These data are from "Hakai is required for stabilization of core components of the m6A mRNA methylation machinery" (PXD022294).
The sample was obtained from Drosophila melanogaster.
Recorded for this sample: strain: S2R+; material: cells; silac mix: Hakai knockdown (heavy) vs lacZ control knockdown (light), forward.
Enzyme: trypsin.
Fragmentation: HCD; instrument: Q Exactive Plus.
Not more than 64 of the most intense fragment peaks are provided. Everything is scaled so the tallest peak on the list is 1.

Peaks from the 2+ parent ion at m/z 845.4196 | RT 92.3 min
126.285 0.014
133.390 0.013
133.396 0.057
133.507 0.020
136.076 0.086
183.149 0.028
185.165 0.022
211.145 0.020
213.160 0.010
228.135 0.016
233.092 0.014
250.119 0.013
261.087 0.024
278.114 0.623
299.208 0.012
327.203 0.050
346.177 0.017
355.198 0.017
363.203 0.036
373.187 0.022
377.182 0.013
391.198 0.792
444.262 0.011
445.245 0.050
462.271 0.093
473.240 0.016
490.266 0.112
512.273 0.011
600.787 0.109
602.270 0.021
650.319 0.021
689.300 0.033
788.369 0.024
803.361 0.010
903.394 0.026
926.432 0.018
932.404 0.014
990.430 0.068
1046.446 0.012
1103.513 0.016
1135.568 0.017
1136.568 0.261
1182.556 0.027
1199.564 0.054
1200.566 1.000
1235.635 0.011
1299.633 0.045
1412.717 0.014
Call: YNLVPISDVSGM(ox)ENK(+8)
How sure: 0.99
Chemical formula: C66[13C]6H116N16[15N]2O26S | Mass error: +4.5 ppm | Intensity explained: 91% | Bond coverage: 9 of 14 | Neutral mass: 1688.825 Da | Order not fixed by the main ion series: Y1-N2, G11-K15
Peak annotations: 602.270 (y5); 689.300 (y6); 788.369 (y7); 903.394 (y8); 990.430 (y9); 1103.513 (y10); 1200.566 (y11); 600.787 (y11 2+); 1299.633 (y12); 650.319 (y12 2+); 1412.717 (y13); 278.114 (b2); 391.198 (b3); 490.266 (b4); 926.432 (y9-CH4SO); 1136.568 (y11-CH4SO); 1182.556 (y11-H2O); 1235.635 (y12-CH4SO); 261.087 (b2-NH3); 373.187 (b3-H2O); 473.240 (b4-NH3); 250.119 (a2); 363.203 (a3); 462.271 (a4); 183.149 (internal PI-CO); 185.165 (internal LV-CO); 211.145 (internal PI); 213.160 (internal LV); 228.135 (internal NL); 327.203 (internal NLV); 512.273 (internal PISDV); 136.076 (imm. Y)